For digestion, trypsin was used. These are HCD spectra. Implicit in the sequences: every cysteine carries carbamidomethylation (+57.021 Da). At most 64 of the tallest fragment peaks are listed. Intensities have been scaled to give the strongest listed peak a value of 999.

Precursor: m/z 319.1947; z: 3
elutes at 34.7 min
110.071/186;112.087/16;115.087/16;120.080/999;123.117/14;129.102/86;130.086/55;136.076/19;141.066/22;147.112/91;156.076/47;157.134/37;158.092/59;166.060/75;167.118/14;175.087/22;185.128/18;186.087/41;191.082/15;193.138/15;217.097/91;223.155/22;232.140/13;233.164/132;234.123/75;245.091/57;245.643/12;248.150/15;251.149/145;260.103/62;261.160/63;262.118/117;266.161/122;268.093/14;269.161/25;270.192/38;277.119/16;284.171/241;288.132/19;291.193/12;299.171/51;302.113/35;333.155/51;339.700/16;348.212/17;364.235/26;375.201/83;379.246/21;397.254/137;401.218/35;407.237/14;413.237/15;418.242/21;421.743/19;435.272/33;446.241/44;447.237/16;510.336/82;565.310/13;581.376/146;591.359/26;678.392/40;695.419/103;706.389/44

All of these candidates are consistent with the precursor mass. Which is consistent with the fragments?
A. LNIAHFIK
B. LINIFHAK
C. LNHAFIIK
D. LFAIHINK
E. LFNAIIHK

It's E: LFNAIIHK. Matched fragment ions of the b and y series: 2 for A, 2 for B, 2 for C, 5 for D and 12 for E.

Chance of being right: 99%
Identified fragments: y1 at 147.112, y2 at 284.171, y3 at 397.254, y4 at 510.336, y5 at 581.376, y5 2+ at 291.193, y6 at 695.419, y6 2+ at 348.212, y7 2+ at 421.743, b2 at 261.160, b3 at 375.201, b4 at 446.241, y1-H2O at 129.102, y1-NH3 at 130.086, y2-H2O at 266.161, y3-H2O at 379.246, y6-NH3 at 678.392, y6-NH3 2+ at 339.700, y7-NH3 2+ at 413.237, a2 at 233.164, a4 at 418.242, int(AI-CO) at 157.134, int(NA-CO) at 158.092, int(AI) at 185.128, int(NA) at 186.087, int(IH-CO) at 223.155, int(FN-CO) at 234.123, int(IH) at 251.149, int(FN) at 262.118, int(NAI) at 299.171, int(FNA) at 333.155, int(IIH) at 364.235, int(AIIH) at 435.272, immonium H at 110.071, immonium F at 120.080